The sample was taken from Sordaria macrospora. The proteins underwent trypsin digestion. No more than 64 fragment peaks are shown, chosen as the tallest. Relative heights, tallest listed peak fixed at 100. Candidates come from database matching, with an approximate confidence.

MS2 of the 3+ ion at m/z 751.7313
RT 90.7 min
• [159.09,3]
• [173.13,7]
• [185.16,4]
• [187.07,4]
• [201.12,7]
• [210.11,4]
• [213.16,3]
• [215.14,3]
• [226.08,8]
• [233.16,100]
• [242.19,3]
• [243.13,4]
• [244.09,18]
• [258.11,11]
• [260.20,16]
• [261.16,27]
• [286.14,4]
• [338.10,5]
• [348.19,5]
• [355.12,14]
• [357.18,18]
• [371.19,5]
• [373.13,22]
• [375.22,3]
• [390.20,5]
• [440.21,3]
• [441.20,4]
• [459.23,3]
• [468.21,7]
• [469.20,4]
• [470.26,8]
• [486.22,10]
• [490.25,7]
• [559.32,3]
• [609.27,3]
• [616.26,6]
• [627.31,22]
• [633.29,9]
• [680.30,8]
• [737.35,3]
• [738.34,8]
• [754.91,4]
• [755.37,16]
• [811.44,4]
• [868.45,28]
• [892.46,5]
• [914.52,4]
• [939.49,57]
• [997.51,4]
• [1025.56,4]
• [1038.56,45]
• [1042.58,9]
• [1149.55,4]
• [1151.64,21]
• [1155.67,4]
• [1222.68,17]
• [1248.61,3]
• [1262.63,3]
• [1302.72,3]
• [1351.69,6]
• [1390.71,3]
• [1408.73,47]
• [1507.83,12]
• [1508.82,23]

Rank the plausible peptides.
FIENEIVGEALVALQHDDLK
Confidence: 0.99

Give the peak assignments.
internal IV-CO at 185.16 | internal GE at 187.07 | internal IV at 213.16 | internal IE-CO at 215.14 | internal EN-H2O at 226.08 | a2 at 233.16 | y2-H2O at 242.19 | internal IE at 243.13 | internal EN at 244.09 | internal GEA at 258.11 | y2 at 260.20 | b2 at 261.16 | internal VGE at 286.14 | internal ENE-H2O at 355.12 | internal IEN at 357.18 | internal GEAL at 371.19 | internal ENE at 373.13 | y3 at 375.22 | b3 at 390.20 | internal IENE at 486.22 | y4 at 490.25 | b5-NH3 at 616.26 | y5 at 627.31 | b5 at 633.29 | y6-H2O at 737.35 | y6-NH3 at 738.34 | y6 at 755.37 | y7 at 868.45 | y8 at 939.49 | b18++ at 997.51 | y9 at 1038.56 | y10 at 1151.64 | y11 at 1222.68 | y13 at 1408.73 | y14 at 1507.83

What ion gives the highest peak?
The peak at m/z 233.16 belongs to a2, i.e. the first 2 residues (FI), charge 1+, minus CO.

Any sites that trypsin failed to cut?
No.